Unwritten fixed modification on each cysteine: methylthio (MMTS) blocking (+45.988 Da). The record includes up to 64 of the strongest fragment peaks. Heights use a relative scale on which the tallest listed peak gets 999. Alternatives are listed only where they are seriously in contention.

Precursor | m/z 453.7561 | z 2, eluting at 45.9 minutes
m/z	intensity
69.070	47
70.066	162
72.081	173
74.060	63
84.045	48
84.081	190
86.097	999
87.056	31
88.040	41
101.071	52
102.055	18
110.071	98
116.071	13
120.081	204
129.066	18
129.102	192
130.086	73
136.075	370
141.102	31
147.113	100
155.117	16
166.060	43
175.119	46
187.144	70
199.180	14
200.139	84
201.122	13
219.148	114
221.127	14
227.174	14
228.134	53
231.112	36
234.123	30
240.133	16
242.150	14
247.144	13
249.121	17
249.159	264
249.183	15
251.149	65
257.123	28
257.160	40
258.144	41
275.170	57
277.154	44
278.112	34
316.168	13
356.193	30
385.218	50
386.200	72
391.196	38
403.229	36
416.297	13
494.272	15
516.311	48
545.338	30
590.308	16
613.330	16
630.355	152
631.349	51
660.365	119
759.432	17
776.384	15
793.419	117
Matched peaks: [(84.05, "imm. Q-NH3"), (84.08, "imm. K-NH3"), (86.10, "imm. L/I"), (87.06, "imm. N"), (101.07, "imm. Q"), (129.10, "y1-H2O+"), (130.09, "y1-NH3+"), (136.08, "imm. Y"), (147.11, "y1+"), (200.14, "int NI-CO"), (228.13, "int NI"), (242.15, "int IQ"), (249.16, "a2+"), (257.12, "int QQ"), (257.16, "y2-H2O+"), (258.14, "y2-NH3+"), (275.17, "y2+"), (277.15, "b2+"), (278.11, "int YN"), (356.19, "int NIQ"), (385.22, "y3-H2O+"), (386.20, "y3-NH3+"), (391.20, "b3+"), (403.23, "y3+"), (516.31, "y4+"), (613.33, "y5-NH3+"), (630.36, "y5+"), (776.38, "y6-NH3+"), (793.42, "y6+")]
Top hit: IYNIQQK, probability 0.99
Molecular formula: C41H67N11O12 | Share of listed intensity explained: 66% | Bond coverage: 6 of 6 | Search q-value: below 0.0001 | Source protein: Homothallic switching endonuclease (HO, P09932) | Location: 47-53

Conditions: Sample source (organism): Saccharomyces cerevisiae. Sample details: material: whole cell lysate, affinity pulldown eluate; medium: YPD; time: mid-exponential phase. Enzyme used for proteolysis: trypsin. MS used: Q Exactive.